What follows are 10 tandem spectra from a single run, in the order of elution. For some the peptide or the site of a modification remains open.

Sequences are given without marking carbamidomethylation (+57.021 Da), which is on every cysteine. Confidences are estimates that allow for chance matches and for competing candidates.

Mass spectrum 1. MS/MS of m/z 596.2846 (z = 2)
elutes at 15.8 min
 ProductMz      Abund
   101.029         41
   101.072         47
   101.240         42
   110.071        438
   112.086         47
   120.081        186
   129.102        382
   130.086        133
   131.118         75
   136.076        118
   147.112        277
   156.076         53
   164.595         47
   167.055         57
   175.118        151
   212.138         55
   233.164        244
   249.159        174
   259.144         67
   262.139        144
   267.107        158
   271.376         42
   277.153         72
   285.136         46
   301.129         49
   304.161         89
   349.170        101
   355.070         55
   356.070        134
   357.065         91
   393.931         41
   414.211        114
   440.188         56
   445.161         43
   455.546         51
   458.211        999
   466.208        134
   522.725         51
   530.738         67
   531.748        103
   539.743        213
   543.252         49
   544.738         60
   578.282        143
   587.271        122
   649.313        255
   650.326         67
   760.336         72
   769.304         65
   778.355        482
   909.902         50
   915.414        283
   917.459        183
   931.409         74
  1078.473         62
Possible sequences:
1) IFH[Oxidation]EATQSDK (very low, 35%)
2) other (medium, 65%)
Fragment annotation: 147.112 y1 | 262.139 y2 | 349.170 y3 | 578.282 y5 | 649.313 y6 | 778.355 y7 | 931.409 y8 | 466.208 y8^2 | 1078.473 y9 | 539.743 y9^2 | 414.211 b3 | 543.252 b4 | 129.102 y1-H2O | 130.086 y1-NH3 | 530.738 y9-H2O^2 | 233.164 a2 | 301.129 internal-FH[Oxidation] | 101.072 Q immonium | 110.071 H immonium | 120.081 F immonium

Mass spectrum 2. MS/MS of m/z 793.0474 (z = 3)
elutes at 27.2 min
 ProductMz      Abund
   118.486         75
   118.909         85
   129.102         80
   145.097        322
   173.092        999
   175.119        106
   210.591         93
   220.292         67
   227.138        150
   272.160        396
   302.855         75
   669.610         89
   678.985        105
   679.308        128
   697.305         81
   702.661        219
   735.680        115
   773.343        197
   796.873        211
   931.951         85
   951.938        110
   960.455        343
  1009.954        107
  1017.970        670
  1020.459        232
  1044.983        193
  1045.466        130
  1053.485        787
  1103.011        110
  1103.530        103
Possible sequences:
1) TAVAN[Deamidated]GGNVGQHHIGGTASTNNGNK (fairly high, 90%)
Modifications: deamidation on N5
Organism: Marchantia polymorpha
Fragment annotation: 1020.459 y11 | 796.873 y16^2 | 931.951 y19^2 | 960.455 y20^2 | 1017.970 y21^2 | 1053.485 y22^2 | 702.661 y22^3 | 1103.011 y23^2 | 735.680 y23^3 | 173.092 b2 | 272.160 b3 | 129.102 y1-H2O | 951.938 y20-NH3^2 | 1044.983 y22-NH3^2 | 145.097 a2

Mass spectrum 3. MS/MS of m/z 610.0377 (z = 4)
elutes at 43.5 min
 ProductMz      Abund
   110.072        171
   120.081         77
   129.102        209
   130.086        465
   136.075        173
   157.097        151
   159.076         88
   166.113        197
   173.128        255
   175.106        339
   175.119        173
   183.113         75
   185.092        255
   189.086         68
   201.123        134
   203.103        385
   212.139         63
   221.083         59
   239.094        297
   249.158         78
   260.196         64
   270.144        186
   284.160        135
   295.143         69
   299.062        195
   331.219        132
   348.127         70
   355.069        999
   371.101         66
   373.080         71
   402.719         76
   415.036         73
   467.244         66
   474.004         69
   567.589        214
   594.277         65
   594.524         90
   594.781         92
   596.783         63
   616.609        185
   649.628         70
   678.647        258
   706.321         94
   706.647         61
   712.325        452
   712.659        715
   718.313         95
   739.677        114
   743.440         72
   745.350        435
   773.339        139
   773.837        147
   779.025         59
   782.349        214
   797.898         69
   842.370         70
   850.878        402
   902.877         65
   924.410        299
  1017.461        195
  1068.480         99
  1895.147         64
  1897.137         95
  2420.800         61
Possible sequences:
1) TTVTSVFHQEDEEEKTEDRR at M+1 (high, 99%)
Modifications: none
Fragment annotation: 175.119 y1 | 331.219 y2 | 166.113 y2^2 | 402.719 y6^2 | 467.244 y7^2 | 718.313 y11^2 | 782.349 y12^2 | 850.878 y13^2 | 567.589 y13^3 | 924.410 y14^2 | 616.609 y14^3 | 649.628 y15^3 | 1017.461 y16^2 | 678.647 y16^3 | 712.325 y17^3 | 745.350 y18^3 | 779.025 y19^3 | 203.103 b2 | 773.339 y12-H2O^2 | 773.837 y12-NH3^2 | 842.370 y13-NH3^2 | 185.092 b2-H2O | 284.160 b3-H2O | 175.106 a2 | 173.128 internal-TV-CO | 183.113 internal-TV-H2O | 189.086 internal-TS | 201.123 internal-TV | 110.072 H immonium | 120.081 F immonium | 712.659 y17^3+i

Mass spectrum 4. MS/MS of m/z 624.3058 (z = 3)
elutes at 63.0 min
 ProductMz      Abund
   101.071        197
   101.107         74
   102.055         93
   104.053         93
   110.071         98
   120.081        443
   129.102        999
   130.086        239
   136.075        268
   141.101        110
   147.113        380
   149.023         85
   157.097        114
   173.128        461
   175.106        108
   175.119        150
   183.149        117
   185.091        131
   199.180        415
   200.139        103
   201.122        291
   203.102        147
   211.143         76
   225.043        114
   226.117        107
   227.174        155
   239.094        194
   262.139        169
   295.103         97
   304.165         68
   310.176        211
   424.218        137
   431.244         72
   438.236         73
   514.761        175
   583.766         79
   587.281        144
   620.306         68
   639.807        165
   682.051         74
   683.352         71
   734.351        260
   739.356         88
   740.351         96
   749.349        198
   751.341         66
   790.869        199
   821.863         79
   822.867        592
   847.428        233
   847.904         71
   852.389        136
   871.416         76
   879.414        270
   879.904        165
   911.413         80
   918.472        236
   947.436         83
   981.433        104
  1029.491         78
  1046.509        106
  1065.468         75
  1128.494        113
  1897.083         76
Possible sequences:
1) KVEADKAFETMQMVDK at M+1 (high, 99%)
Modifications: none
Fragment annotation: 147.113 y1 | 262.139 y2 | 620.306 y5 | 751.341 y6 | 852.389 y7 | 981.433 y8 | 1128.494 y9 | 821.863 y14^2 | 871.416 y15^2 | 129.102 y1-H2O | 130.086 y1-NH3 | 211.143 b2-NH3 | 101.107 a1 | 101.071 Q immonium | 102.055 E immonium | 104.053 M immonium | 120.081 F immonium

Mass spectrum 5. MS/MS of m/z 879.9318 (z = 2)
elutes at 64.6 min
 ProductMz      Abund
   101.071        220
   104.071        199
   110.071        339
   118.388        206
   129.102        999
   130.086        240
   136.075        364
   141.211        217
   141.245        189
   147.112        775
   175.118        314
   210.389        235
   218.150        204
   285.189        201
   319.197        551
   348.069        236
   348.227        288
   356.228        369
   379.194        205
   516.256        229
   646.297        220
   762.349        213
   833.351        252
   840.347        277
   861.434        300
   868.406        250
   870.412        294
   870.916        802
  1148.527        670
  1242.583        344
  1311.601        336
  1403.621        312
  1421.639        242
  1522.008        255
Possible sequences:
1) KGVACFNLEEYQTAK at M+1 (high, 99%)
Modifications: only the fixed ones
Organism: Marchantia polymorpha
Fragment annotation: 147.112 y1 | 218.150 y2 | 319.197 y3 | 868.406 y7 | 1242.583 y10 | 285.189 b3 | 356.228 b4 | 516.256 b5 | 1148.527 b10 | 1311.601 b11 | 129.102 y1-H2O | 130.086 y1-NH3 | 646.297 b6-NH3 | 1421.639 b12-H2O | 762.349 b13-NH3^2 | 870.412 precursor-H2O^2 | 870.916 precursor-NH3^2 | 101.071 Q immonium | 136.075 Y immonium

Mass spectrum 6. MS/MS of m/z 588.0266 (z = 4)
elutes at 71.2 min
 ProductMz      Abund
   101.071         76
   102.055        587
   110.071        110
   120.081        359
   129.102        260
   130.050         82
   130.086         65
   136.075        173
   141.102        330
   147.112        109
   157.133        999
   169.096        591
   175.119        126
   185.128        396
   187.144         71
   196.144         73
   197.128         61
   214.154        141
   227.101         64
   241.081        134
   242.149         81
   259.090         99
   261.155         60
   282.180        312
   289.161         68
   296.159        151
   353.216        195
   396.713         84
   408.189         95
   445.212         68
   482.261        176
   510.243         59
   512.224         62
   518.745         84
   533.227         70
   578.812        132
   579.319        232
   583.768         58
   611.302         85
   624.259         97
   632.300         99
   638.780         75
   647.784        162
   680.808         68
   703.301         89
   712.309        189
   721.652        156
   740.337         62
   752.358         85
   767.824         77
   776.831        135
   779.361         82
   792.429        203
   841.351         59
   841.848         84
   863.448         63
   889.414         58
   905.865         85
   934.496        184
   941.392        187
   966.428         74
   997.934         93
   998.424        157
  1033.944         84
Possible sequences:
1) ALPALAEEEEEEFHKTDM[Oxidation]NK at M+2 (high, 99%)
Modifications: oxidation on M18
Organism: Marchantia polymorpha
Fragment annotation: 147.112 y1 | 261.155 y2 | 408.189 y3 | 624.259 y5 | 752.358 y6 | 889.414 y7 | 445.212 y7^2 | 518.745 y8^2 | 647.784 y10^2 | 712.309 y11^2 | 776.831 y12^2 | 841.351 y13^2 | 905.865 y14^2 | 941.392 y15^2 | 997.934 y16^2 | 721.652 y18^3 | 185.128 b2 | 282.180 b3 | 353.216 b4 | 129.102 y1-H2O | 130.086 y1-NH3 | 638.780 y10-H2O^2 | 703.301 y11-H2O^2 | 767.824 y12-H2O^2 | 157.133 a2 | 141.102 internal-PA-CO | 169.096 internal-PA | 241.081 internal-EE-H2O | 259.090 internal-EE | 482.261 internal-PALAE | 611.302 internal-PALAEE | 102.055 E immonium | 110.071 H immonium | 120.081 F immonium | 841.848 y13^2+i

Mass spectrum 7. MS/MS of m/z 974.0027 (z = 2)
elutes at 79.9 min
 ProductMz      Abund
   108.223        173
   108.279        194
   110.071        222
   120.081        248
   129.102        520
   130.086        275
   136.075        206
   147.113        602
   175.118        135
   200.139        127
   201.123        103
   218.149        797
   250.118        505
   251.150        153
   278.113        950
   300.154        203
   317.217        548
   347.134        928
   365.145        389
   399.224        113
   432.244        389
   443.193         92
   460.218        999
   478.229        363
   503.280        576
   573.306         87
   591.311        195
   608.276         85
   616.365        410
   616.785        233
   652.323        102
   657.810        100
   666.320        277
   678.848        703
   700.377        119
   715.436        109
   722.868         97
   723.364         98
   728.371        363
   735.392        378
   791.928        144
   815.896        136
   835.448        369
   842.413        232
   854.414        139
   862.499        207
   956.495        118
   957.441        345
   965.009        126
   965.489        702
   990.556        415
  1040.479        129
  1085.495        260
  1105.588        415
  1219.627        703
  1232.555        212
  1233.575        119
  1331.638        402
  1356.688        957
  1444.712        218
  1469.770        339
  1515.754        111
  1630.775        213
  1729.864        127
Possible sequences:
1) NYSIIHNN[Deamidated]QFVIADVAK (high, 99%)
Modifications: deamidation on N8
Fragment annotation: 147.113 y1 | 218.149 y2 | 317.217 y3 | 432.244 y4 | 503.280 y5 | 616.365 y6 | 715.436 y7 | 862.499 y8 | 990.556 y9 | 1105.588 y10 | 1219.627 y11 | 1356.688 y12 | 678.848 y12^2 | 1469.770 y13 | 735.392 y13^2 | 791.928 y14^2 | 835.448 y15^2 | 278.113 b2 | 365.145 b3 | 478.229 b4 | 591.311 b5 | 728.371 b6 | 842.413 b7 | 957.441 b8 | 1085.495 b9 | 1232.555 b10 | 616.785 b10^2 | 1331.638 b11 | 666.320 b11^2 | 1444.712 b12 | 722.868 b12^2 | 1515.754 b13 | 1630.775 b14 | 815.896 b14^2 | 1729.864 b15 | 129.102 y1-H2O | 130.086 y1-NH3 | 200.139 y2-H2O | 201.123 y2-NH3 | 347.134 b3-H2O | 460.218 b4-H2O | 573.306 b5-H2O | 608.276 b10-NH3^2 | 657.810 b11-NH3^2 | 250.118 a2 | 700.377 a6 | 965.489 precursor-NH3^2 | 251.150 internal-IH | 300.154 internal-IAD | 399.224 internal-VIAD | 110.071 H immonium | 120.081 F immonium | 136.075 Y immonium | 723.364 b12^2+i

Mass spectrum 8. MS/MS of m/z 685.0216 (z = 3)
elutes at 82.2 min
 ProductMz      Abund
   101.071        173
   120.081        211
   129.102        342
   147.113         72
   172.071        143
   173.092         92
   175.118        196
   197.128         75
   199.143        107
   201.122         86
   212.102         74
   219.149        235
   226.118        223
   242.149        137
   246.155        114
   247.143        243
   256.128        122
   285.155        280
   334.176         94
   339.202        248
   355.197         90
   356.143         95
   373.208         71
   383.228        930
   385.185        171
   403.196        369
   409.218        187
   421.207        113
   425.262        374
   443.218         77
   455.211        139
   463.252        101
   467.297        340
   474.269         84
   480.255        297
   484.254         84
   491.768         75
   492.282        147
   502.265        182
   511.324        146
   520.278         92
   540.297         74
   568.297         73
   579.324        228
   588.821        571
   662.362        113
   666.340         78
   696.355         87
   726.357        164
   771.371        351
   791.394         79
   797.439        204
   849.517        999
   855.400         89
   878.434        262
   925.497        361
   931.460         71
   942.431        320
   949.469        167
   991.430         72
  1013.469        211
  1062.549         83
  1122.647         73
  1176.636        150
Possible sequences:
1) KTPEEVIQIASEM[Oxidation]VAYAR at M+2 (high, 99%)
Modifications: oxidation on M13
Organism: Marchantia polymorpha
Fragment annotation: 175.118 y1 | 246.155 y2 | 409.218 y3 | 480.255 y4 | 579.324 y5 | 726.357 y6 | 855.400 y7 | 942.431 y8 | 1013.469 y9 | 797.439 b7 | 925.497 b8 | 463.252 b8^2 | 662.362 y6-CH4SO | 878.434 y8-CH4SO | 949.469 y9-CH4SO | 1062.549 y10-CH4SO | 666.340 b6-H2O | 334.176 internal-VAY | 356.143 internal-PEE | 455.211 internal-PEEV | 568.297 internal-PEEVI | 696.355 internal-PEEVIQ | 101.071 Q immonium

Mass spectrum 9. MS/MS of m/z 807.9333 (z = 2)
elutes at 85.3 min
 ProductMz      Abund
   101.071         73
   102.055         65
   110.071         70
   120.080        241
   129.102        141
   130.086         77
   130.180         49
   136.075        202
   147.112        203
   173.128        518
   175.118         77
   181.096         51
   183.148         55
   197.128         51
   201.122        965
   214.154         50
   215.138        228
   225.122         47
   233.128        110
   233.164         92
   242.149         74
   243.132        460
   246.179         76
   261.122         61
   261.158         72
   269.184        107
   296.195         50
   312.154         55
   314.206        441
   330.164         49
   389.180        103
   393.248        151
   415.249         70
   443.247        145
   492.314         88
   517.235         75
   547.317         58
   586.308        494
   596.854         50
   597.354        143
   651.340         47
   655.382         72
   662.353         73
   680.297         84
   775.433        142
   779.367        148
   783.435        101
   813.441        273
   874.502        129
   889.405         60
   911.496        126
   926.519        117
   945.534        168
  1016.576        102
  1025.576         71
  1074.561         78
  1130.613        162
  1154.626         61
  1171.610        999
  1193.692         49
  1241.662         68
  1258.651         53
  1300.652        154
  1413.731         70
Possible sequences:
1) SLLEPYQQYVFVK at M+1 (high, 99%)
Modifications: none
Fragment annotation: 147.112 y1 | 246.179 y2 | 393.248 y3 | 492.314 y4 | 655.382 y5 | 783.435 y6 | 911.496 y7 | 1074.561 y8 | 1171.610 y9 | 586.308 y9^2 | 1300.652 y10 | 1413.731 y11 | 201.122 b2 | 314.206 b3 | 443.247 b4 | 129.102 y1-H2O | 130.086 y1-NH3 | 296.195 b3-H2O | 173.128 a2 | 215.138 internal-LE-CO | 225.122 internal-LE-H2O | 233.128 internal-PY-CO | 243.132 internal-LE | 261.122 internal-PY | 389.180 internal-PYQ | 517.235 internal-PYQQ | 680.297 internal-PYQQY | 779.367 internal-PYQQYV | 101.071 Q immonium | 102.055 E immonium | 120.080 F immonium | 136.075 Y immonium

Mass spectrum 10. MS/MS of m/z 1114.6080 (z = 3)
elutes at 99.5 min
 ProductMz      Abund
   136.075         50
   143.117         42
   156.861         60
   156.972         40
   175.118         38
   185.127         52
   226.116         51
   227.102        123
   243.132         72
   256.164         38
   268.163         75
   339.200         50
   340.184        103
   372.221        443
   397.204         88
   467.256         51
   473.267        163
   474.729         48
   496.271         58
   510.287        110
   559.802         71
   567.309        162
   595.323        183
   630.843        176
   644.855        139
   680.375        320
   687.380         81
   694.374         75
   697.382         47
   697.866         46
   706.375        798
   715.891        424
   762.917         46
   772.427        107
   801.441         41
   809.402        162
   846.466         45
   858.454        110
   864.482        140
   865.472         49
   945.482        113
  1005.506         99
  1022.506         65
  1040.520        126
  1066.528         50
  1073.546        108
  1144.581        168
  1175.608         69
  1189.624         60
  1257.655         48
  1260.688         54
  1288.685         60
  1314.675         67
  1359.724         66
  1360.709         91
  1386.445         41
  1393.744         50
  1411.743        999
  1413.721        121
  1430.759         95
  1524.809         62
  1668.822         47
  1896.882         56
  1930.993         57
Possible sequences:
1) AVPELGPTVDPVLAALESGLPGLAQSGGTGLTPQK at M+1 (high, 99%)
Modifications: none
Organism: Marchantia polymorpha
Fragment annotation: 372.221 y3 | 473.267 y4 | 801.441 y8 | 858.454 y9 | 945.482 y10 | 1073.546 y11 | 1144.581 y12 | 1257.655 y13 | 1314.675 y14 | 1411.743 y15 | 706.375 y15^2 | 1524.809 y16 | 762.917 y16^2 | 1288.685 y27^2 | 268.163 b3 | 397.204 b4 | 510.287 b5 | 567.309 b6 | 864.482 b9 | 1175.608 b12 | 1359.724 b14 | 1430.759 b15 | 1393.744 y15-H2O | 697.866 y15-NH3^2 | 846.466 b9-H2O | 143.117 a2 | 185.127 internal-LA | 226.116 internal-PQ | 227.102 internal-PE | 243.132 internal-EL | 256.164 internal-LAA | 339.200 internal-PGLA | 340.184 internal-PEL | 467.256 internal-PGLAQ

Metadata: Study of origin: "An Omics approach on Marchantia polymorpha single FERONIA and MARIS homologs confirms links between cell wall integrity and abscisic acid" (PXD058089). In terms of species, the sample is from Marchantia polymorpha. Sample conditions: run type: fraction series; material: thallus with rhizoids; pooled conditions: Tak-1, Tak-2, Mpfer-1, Mpmri-1; extract: strong cation exchange fractionation; fraction: SCX fraction 8. Digestion protease: trypsin. Fragmentation: HCD; instrument: Q Exactive Plus.